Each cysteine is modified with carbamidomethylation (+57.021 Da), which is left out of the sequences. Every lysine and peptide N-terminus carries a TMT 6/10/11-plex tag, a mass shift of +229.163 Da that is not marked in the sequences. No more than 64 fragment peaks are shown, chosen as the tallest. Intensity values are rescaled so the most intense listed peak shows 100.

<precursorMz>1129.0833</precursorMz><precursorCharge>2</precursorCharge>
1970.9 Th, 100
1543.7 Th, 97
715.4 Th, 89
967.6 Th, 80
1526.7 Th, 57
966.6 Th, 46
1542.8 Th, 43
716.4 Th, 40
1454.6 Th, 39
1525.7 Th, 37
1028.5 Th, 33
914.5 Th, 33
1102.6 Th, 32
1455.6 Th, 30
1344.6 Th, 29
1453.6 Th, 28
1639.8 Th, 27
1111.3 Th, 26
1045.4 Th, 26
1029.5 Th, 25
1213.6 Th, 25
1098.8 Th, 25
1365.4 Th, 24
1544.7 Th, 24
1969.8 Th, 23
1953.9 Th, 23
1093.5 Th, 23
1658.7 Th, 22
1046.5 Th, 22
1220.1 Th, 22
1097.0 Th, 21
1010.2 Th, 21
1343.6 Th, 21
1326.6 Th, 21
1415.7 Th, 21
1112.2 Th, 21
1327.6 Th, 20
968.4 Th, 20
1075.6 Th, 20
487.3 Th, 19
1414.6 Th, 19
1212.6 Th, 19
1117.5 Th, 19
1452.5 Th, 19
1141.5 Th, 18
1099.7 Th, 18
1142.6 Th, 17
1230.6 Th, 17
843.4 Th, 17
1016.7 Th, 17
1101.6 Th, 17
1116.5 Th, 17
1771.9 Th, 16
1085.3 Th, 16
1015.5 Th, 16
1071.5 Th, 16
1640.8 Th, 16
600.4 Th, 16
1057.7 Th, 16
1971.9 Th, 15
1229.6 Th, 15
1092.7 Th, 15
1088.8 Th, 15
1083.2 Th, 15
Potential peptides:
#1 EQLDQANLANQALSEDIR (confident, 99%)
Theoretical neutral mass: 2256.1549 Da
Precursor error: -1.3 ppm
Explained intensity: 39%
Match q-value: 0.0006
Protein: Rootletin (Crocc, Q8CJ40)
Precursor neutral mass: 2256.152 Da
Annotated peaks: 1045.4 y9; 1116.5 y10; 1229.6 y11; 1343.6 y12; 1414.6 y13; 1542.8 y14; 487.3 b2; 600.4 b3; 715.4 b4; 843.4 b5; 914.5 b6; 1028.5 b7; 1141.5 b8; 1212.6 b9; 1326.6 b10; 1454.6 b11; 1525.7 b12; 1969.8 b16; 1639.8 y15-H2O; 716.4 b4 13C; 1029.5 b7 13C; 1327.6 b10 13C; 1415.7 y13 13C; 1455.6 b11 13C; 1640.8 y15-H2O 13C

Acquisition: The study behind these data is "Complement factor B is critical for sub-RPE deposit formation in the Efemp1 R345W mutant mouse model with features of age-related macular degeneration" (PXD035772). The specimen is from Mus musculus. The proteins were cleaved with trypsin. The instrument in this experiment was Orbitrap Fusion Lumos; ions were fragmented by CID. Low-resolution MS/MS; allow 0.5 m/z on fragment masses.